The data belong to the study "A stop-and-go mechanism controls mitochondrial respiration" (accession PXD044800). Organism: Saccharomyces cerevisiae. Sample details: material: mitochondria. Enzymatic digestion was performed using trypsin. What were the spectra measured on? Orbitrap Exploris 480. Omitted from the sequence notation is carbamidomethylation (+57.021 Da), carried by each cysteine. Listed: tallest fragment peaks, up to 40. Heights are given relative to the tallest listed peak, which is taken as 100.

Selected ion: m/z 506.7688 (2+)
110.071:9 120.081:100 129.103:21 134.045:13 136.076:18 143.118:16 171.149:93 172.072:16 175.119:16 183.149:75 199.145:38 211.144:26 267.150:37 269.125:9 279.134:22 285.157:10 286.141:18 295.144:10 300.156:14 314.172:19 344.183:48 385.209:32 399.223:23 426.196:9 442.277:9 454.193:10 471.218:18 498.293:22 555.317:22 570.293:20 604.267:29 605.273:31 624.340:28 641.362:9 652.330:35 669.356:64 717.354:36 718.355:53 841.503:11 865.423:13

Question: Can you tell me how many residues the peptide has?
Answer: Residues: 10.

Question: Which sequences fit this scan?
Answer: VVDALGNPID 0.99

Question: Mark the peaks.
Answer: y1 at 134.045 | a2 at 171.149 | b2 at 199.145 | int. GNP at 269.125 | int. LGN at 285.157 | int. VDA at 286.141 | int. DAL at 300.156 | b3 at 314.172 | y3 at 344.183 | b4 at 385.209 | int. VDAL at 399.223 | b5 at 498.293 | b6 at 555.317 | a7 at 641.362 | b7-NH3 at 652.330 | b7 at 669.356

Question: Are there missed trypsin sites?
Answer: Zero missed sites.

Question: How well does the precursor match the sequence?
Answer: Compared with the calculated m/z (506.7691), the error amounts to -0.6 ppm.

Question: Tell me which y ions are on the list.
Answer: y1 and y3.